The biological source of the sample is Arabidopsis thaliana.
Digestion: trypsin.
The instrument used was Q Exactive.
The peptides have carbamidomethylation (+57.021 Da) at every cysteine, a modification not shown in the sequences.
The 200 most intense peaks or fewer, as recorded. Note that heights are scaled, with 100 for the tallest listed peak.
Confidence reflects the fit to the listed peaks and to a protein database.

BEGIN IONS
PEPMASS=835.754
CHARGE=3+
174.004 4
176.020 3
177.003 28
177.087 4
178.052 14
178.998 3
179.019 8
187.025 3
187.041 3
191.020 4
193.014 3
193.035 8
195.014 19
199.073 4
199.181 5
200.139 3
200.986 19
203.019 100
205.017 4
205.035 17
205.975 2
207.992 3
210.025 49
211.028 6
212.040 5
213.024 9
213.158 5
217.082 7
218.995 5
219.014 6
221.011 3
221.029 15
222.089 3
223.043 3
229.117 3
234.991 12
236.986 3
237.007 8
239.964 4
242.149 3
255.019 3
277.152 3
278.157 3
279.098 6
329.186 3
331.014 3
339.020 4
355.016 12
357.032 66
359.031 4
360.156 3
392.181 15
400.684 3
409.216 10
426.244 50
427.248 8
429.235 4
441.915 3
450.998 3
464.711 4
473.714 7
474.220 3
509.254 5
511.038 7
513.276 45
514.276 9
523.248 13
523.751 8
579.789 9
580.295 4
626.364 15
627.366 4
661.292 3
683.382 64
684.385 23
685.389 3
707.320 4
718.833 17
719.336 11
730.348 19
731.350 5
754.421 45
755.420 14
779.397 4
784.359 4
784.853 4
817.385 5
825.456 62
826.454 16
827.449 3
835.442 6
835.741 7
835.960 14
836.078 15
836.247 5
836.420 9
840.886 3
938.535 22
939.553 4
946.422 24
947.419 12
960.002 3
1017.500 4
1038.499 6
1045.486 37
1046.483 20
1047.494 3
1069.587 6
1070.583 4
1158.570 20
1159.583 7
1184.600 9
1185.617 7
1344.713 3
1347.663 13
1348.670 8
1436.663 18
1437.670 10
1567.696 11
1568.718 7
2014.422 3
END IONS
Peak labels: 426.244 y(4), 513.276 y(5), 626.364 y(6), 683.382 y(7), 754.421 y(8), 825.456 y(9), 938.535 y(10), 1069.587 y(11), 1184.600 y(12), 1347.663 y(13), 730.348 b(7), 817.385 b(8), 946.422 b(9), 473.714 b(9)(2+), 1045.486 b(10), 523.248 b(10)(2+), 1158.570 b(11), 579.789 b(11)(2+), 1436.663 b(13), 718.833 b(13)(2+), 1567.696 b(14), 784.359 b(14)(2+), 840.886 b(15)(2+), 409.216 y(4)-NH3, 400.684 b(8)-NH3(2+), 464.711 b(9)-H2O(2+), 1017.500 a(10), 199.073 int(DT-H2O), 213.158 int(VI), 217.082 int(DT), 229.117 int(EV), 242.149 int(AGL), 277.152 int(IY), 279.098 int(YD), 360.156 int(DMI), 392.181 int(IYD), 429.235 int(SEVI), 427.248 y(4) 13C, 474.220 b(9)(2+) 13C, 514.276 y(5) 13C, 523.751 b(10)(2+) 13C, 580.295 b(11)(2+) 13C, 627.366 y(6) 13C, 684.385 y(7) 13C, 685.389 y(7) 13C2, 719.336 b(13)(2+) 13C, 731.350 b(7) 13C, 755.420 y(8) 13C, 826.454 y(9) 13C, 947.419 b(9) 13C, 1046.483 b(10) 13C, 1047.494 b(10) 13C2, 1070.583 y(11) 13C, 1159.583 b(11) 13C, 1348.670 y(13) 13C, 1437.670 b(13) 13C
Sequences that fit:
1) NRDTSGVSEVIYDMIAAGLSPGPR (confidence 99%)
Monoisotopic mass: 2504.2329 Da | Intensity explained: 55% | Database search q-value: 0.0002 | Observed mass: 2504.240 Da | Order not fixed by the main ion series: N1-V7, P21-R24